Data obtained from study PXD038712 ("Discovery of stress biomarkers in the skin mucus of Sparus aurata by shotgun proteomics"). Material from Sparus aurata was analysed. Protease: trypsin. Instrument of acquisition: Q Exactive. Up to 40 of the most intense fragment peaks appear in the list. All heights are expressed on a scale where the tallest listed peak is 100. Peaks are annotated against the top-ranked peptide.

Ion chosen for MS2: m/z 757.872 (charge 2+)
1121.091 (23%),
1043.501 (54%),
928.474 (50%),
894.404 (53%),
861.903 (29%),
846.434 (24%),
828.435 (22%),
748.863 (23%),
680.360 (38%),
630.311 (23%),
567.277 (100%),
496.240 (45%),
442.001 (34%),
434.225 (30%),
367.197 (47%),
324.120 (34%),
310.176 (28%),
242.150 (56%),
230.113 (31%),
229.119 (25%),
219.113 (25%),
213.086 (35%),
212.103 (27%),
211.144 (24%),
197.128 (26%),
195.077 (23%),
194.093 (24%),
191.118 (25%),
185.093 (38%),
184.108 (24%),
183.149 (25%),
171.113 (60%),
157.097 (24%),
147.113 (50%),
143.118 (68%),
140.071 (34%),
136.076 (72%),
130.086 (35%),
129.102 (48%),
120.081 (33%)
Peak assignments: 147.11 y1; 310.18 y2; 367.20 y3; 496.24 y4; 567.28 y5; 680.36 y6; 928.47 y8; 1043.50 y9; 230.11 b2; 129.10 y1-H2O; 130.09 y1-NH3; 212.10 b2-H2O; 213.09 b2-NH3; 748.86 precursor-H2O²⁺; 229.12 internal LD; 120.08 F immonium; 136.08 Y immonium
Peptide call: QTELDTFIAEGYK
Est. probability: 0.99
Formula: C68H103N15O24 | Monoisotopic mass: 1513.7300 Da | Backbone bonds with an ion: 9 of 12 | Source protein: BAR/IMD domain-containing adapter protein 2 (BAIAP2, A0A671Z0D5) | Residues: 178-190 | Observed mass: 1513.729 Da